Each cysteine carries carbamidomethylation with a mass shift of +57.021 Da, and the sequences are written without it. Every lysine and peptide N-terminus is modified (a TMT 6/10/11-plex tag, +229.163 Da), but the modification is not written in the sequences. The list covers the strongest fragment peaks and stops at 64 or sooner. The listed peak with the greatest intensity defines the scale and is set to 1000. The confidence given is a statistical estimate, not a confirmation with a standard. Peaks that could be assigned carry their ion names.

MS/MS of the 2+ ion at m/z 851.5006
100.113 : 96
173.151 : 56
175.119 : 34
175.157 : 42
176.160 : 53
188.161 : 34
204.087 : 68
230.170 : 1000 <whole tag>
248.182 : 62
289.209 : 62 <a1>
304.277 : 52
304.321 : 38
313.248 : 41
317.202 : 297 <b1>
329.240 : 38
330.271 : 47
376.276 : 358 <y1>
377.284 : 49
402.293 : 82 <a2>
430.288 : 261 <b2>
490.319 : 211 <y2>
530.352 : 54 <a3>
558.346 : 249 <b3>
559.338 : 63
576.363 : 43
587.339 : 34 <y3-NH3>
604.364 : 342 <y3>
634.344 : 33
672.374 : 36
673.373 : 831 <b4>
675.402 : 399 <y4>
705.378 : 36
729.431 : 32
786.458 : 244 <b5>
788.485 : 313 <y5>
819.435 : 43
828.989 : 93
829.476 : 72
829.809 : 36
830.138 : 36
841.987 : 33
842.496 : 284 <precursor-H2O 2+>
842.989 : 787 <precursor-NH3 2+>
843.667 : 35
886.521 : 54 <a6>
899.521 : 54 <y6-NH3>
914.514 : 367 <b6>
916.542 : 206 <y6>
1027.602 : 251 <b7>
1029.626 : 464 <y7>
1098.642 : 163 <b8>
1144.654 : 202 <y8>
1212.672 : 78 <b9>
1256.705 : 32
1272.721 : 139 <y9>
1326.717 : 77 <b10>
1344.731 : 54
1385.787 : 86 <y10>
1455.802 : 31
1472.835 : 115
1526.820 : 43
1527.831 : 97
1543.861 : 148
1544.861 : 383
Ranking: {"SLQDLQLANNK": "99%"}
Chemical formula: C68[13C]8H130N18[15N]2O23
Calculated monoisotopic mass: 1700.9827 Da
Explained intensity: 78%
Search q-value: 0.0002
Protein's organism: Rattus norvegicus
Neutral mass: 1700.987 Da

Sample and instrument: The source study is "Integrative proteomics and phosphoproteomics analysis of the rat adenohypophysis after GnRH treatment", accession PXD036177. Sample from Rattus norvegicus. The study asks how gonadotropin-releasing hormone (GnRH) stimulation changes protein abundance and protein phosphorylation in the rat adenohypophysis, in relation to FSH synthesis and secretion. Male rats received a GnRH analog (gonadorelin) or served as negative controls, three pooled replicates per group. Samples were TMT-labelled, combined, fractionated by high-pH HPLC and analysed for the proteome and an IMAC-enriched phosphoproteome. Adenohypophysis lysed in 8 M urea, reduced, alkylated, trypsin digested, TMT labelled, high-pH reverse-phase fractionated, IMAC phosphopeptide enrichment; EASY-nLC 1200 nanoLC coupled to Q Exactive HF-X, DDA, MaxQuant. The sample: material: adenohypophysis; multiplexed conditions: negative control and GnRH (gonadorelin) treated. Protease: trypsin. The spectra were recorded with HCD fragmentation.